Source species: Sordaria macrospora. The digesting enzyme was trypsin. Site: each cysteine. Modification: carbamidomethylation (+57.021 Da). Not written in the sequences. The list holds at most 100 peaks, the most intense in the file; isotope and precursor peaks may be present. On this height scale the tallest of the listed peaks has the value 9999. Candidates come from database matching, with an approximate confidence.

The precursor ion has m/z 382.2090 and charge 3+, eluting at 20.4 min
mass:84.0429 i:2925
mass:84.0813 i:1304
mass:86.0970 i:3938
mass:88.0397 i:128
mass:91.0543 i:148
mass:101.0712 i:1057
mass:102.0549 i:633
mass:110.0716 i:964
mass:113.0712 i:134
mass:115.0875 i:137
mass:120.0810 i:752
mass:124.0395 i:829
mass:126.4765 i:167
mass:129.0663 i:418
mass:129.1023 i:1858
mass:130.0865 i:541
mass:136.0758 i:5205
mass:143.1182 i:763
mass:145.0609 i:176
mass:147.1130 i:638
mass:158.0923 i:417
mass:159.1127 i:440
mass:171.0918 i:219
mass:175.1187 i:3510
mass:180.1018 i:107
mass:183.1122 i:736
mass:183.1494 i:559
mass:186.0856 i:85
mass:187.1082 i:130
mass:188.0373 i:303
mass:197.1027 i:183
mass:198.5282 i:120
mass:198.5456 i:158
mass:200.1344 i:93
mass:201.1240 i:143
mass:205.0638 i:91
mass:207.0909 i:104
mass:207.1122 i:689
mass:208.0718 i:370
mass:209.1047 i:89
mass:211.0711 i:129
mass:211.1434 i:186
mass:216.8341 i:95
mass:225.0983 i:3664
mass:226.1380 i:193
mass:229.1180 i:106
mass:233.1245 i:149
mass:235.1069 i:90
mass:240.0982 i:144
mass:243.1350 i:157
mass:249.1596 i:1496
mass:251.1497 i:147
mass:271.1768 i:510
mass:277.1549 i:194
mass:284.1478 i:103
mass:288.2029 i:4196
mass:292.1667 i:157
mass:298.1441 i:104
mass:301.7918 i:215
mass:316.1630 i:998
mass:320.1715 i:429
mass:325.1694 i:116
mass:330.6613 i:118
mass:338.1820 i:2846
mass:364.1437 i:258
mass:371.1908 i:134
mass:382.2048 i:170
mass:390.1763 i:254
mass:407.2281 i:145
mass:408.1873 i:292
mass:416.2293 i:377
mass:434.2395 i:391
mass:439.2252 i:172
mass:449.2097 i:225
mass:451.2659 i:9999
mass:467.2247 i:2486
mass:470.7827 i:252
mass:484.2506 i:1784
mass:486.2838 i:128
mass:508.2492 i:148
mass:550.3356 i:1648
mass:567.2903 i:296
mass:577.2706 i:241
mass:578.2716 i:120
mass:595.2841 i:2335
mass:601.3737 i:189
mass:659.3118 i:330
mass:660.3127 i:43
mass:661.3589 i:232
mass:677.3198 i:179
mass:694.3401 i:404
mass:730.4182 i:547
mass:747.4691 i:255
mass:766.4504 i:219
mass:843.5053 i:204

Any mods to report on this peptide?
Nope.

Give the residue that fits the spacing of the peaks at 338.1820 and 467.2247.
Taking the difference yields 129.0427, in agreement with glutamate (E), residue mass 129.0426.

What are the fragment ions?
{"86.10": "imm. L/I", "101.07": "imm. Q", "102.05": "imm. E", "110.07": "imm. H", "136.08": "imm. Y", "158.09": "y(1)-NH3", "175.12": "y(1)", "197.10": "a(2)", "225.10": "b(2)", "226.14": "y(3)^2", "243.14": "internal LE", "249.16": "internal YI-CO", "251.15": "internal HL", "271.18": "y(2)-NH3", "277.15": "internal YI", "288.20": "y(2)", "298.14": "b(5)^2", "320.17": "b(3)-H2O", "338.18": "b(3)", "371.19": "internal LEQ", "434.24": "y(3)-NH3", "449.21": "b(4)-H2O", "451.27": "y(3)", "467.22": "b(4)", "508.25": "internal HLEQ", "550.34": "y(4)", "567.29": "a(5)", "577.27": "b(5)-H2O", "578.27": "b(5)-H2O M+1", "595.28": "b(5)", "677.32": "b(6)-NH3"}

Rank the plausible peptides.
{"SHLEQVYIR": "99%"}

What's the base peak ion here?
The peak at m/z 451.2659 is y(3): the last 3 residues (YIR), charge 1+.

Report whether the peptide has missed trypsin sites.
None present.